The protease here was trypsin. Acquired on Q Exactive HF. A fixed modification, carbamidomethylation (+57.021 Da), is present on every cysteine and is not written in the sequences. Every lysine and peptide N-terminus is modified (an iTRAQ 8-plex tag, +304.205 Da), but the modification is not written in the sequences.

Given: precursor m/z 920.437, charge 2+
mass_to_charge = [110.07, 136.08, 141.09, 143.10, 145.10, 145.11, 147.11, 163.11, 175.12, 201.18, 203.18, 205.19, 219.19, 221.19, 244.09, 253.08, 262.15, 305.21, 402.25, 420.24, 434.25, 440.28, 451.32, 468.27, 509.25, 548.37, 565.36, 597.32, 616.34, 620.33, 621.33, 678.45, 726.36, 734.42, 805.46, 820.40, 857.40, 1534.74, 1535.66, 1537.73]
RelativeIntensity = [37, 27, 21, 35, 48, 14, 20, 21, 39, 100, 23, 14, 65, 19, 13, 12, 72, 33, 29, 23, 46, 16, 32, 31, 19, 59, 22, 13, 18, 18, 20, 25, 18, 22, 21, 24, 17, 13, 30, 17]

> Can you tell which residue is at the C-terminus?
Arginine, symbol R.

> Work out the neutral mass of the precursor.
Computed: 1838.859 Da. Method: (m/z − 1.00728) × 2.

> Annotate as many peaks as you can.
y1 +R = 175.12; y2 +S = 262.15; y7 = 820.40; b1 +Y = 468.27; b2 +E = 597.32; b3 +E = 726.36; b4 +M = 857.40; a1 = 440.28; Y immonium = 136.08

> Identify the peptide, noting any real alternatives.
YEEMYPAFQDSR
Confidence in the match: 0.90

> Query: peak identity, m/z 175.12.
You are looking at y1 at m/z 175.12, which corresponds to the last residue (R), charge 1+.

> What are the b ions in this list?
b1, b2, b3 and b4.